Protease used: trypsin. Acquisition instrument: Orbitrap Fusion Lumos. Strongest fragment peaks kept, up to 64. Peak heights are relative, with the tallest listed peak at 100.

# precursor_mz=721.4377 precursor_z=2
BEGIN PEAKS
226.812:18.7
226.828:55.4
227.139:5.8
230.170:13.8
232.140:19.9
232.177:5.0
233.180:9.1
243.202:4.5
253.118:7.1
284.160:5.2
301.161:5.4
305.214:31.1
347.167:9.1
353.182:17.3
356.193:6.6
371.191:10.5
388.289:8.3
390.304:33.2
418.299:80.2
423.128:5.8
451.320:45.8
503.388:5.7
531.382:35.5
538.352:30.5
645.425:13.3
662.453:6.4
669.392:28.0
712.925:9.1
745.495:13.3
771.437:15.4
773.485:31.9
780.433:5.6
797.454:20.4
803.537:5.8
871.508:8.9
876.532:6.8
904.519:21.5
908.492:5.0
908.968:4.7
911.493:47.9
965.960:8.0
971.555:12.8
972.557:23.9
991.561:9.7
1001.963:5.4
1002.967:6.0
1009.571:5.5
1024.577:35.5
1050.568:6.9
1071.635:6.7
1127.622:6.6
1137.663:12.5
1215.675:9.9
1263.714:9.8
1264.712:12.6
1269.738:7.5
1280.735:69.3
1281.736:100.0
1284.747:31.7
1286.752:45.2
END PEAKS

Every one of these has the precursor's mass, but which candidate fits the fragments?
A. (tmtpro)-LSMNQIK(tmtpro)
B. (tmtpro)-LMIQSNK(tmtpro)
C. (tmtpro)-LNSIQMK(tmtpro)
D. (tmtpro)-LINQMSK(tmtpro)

Which one? D, (tmtpro)-LINQMSK(tmtpro).

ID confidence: 0.99
Annotated peaks: 305.214: whole tag, 356.193: int INQ, 390.304: a1, 418.299: b1, 451.320: y1, 503.388: a2, 531.382: b2, 538.352: y2, 645.425: b3, 669.392: y3, 712.925: parent-NH3++, 773.485: b4, 797.454: y4, 876.532: a5, 904.519: b5, 911.493: y5, 991.561: b6, 1024.577: y6